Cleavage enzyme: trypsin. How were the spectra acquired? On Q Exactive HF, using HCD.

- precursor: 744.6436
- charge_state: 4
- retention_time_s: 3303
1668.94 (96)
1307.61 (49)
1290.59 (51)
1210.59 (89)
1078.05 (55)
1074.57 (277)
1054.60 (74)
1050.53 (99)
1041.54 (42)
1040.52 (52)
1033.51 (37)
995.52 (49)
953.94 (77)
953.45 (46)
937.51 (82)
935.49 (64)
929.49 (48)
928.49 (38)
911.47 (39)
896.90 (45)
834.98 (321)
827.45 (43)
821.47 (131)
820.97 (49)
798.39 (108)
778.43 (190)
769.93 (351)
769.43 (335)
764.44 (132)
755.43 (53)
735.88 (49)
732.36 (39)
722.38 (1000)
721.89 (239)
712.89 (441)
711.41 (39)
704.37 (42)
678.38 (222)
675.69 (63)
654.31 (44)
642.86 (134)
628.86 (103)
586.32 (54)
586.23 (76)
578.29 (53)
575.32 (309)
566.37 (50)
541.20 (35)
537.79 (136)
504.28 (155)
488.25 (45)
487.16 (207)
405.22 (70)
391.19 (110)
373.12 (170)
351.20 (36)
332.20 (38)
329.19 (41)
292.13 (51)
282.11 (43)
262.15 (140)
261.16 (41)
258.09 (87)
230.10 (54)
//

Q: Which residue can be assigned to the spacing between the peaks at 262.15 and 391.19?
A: The residue matching the gap of 129.04 is glutamate (E), residue mass 129.04.

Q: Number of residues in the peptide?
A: Peptide length = 27 residues.

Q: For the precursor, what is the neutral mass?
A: The m/z less the proton mass (1.00728), all multiplied by 4, is 2974.545 Da.

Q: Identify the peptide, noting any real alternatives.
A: VGVEAVRPEHPLASLLPC(cam)DNVFAIESR (0.99)

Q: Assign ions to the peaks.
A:
int PC(cam)-CO 230.10
int PC(cam) 258.09
y2 262.15
int FAI 332.20
int PC(cam)D 373.12
y3 391.19
int PC(cam)DN 487.16
y4 504.28
b10 2+ 537.79
y5 575.32
int PC(cam)DNV 586.23
b11 2+ 586.32
b12 2+ 642.86
y11 2+ 654.31
b13 2+ 678.38
y6-H2O 704.37
b7 711.41
b14-H2O 2+ 712.89
b14 2+ 721.89
y6 722.38
b15-H2O 2+ 769.43
b15-NH3 2+ 769.93
b15 2+ 778.43
b16 2+ 834.98
y8 935.49
b9 937.51
y9-NH3 1033.51
y9 1050.53
b10 1074.57
b20 2+ 1078.05
y11-NH3 1290.59
y11 1307.61
b16 1668.94

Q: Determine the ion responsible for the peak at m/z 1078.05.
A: The ion b20 2+ accounts for m/z 1078.05: the first 20 residues (VGVEAVRPEHPLASLLPCDN), charge 2+.

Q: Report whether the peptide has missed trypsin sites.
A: No, none.